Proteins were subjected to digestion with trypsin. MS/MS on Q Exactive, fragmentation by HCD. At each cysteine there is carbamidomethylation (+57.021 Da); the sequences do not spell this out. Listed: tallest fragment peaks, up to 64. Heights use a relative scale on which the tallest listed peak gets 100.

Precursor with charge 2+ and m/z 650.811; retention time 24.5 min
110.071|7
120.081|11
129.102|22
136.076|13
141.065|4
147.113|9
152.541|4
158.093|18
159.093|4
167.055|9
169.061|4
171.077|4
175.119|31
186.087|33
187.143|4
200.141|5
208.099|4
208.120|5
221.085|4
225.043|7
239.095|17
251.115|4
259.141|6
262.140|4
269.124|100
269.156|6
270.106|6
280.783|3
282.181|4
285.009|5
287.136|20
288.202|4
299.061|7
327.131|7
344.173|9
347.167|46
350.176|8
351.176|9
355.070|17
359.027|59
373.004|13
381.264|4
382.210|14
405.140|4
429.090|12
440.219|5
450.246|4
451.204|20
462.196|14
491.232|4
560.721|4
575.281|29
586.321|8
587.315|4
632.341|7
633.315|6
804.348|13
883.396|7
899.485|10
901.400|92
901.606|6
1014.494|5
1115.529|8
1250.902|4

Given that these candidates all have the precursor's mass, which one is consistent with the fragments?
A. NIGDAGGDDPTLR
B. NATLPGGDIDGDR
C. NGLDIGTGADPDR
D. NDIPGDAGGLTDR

Option B: NATLPGGDIDGDR.

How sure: very strong
Ions assigned:
175.119  y1+
347.167  y3+
462.196  y4+
575.281  y5+
804.348  y8+
901.400  y9+
451.204  y9++
1014.494  y10+
1115.529  y11+
186.087  b2+
287.136  b3+
883.396  y9-H2O+
169.061  b2-NH3+
269.124  b3-H2O+
270.106  b3-NH3+
382.210  b4-H2O+
158.093  a2+
259.141  a3+
327.131  internal PGGD